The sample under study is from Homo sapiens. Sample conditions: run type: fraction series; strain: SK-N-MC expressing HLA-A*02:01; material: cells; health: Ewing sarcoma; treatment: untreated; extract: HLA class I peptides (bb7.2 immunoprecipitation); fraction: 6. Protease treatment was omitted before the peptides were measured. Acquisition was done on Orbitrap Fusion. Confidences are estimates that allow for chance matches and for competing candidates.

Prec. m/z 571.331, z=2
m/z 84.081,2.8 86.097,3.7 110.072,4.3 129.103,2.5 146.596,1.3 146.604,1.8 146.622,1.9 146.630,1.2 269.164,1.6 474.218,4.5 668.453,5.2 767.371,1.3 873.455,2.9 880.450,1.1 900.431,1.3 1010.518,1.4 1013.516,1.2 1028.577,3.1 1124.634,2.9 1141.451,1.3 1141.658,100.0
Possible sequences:
  RAMDGPRLLL | toss-up
Precursor neutral mass: 1140.647 Da
What each peak is: 668.45 is y6 | 474.22 is b4 | 767.37 is b7-17 | 880.45 is b8-17 | 1141.66 is precursor | 86.10 is imm(L/I)